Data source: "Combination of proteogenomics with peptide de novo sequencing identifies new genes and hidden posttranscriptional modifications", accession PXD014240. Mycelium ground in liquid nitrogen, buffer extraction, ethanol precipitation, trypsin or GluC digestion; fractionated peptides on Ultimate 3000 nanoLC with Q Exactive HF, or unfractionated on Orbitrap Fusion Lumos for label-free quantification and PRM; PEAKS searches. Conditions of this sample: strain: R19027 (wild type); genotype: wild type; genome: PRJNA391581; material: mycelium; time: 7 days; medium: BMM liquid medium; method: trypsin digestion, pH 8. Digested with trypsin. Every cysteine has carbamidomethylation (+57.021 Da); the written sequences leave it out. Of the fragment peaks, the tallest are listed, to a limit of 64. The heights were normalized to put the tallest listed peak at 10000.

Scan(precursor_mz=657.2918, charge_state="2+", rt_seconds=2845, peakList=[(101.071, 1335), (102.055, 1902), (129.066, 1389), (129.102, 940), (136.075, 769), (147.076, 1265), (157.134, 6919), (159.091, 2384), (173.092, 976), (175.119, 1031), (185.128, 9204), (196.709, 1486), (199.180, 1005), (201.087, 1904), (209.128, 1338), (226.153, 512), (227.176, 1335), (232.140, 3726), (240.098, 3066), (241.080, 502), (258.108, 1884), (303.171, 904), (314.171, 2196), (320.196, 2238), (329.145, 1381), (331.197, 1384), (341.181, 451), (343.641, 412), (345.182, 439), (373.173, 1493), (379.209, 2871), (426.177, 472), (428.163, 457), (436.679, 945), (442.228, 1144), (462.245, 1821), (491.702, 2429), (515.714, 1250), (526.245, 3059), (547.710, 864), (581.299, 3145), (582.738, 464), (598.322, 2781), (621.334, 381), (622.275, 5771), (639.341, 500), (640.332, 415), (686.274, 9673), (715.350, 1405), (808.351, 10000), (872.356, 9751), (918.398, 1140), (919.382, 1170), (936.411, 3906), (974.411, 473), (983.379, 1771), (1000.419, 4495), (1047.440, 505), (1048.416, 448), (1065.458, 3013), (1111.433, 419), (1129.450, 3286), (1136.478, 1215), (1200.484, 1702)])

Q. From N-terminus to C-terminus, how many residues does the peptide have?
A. 10 residues long.

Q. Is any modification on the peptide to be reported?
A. Yes, the peptide has oxidation on M7.

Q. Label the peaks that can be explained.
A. 175.119 -> y1 | 232.140 -> y2 | 379.209 -> y3 | 526.245 -> y4 | 686.274 -> y5 | 343.641 -> y5(2+) | 872.356 -> y6 | 436.679 -> y6(2+) | 1000.419 -> y7 | 1129.450 -> y8 | 1200.484 -> y9 | 185.128 -> b2 | 314.171 -> b3 | 442.228 -> b4 | 462.245 -> y4-CH4SO | 622.275 -> y5-CH4SO | 808.351 -> y6-CH4SO | 428.163 -> y6-NH3(2+) | 936.411 -> y7-CH4SO | 983.379 -> y7-NH3 | 1065.458 -> y8-CH4SO | 1111.433 -> y8-H2O | 157.134 -> a2 | 173.092 -> internal AE-CO | 201.087 -> internal AE | 240.098 -> internal EQ-H2O | 258.108 -> internal EQ | 329.145 -> internal AEQ | 101.071 -> immonium Q | 102.055 -> immonium E | 159.091 -> immonium W

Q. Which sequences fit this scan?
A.
1. LAEQWCM[+15.9949]FGR (confident, 99%)

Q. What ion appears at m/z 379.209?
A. The peak at m/z 379.209 belongs to y3, i.e. the last 3 residues (FGR), charge 1+.

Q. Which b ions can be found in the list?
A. b2, b3 and b4.

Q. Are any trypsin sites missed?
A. None.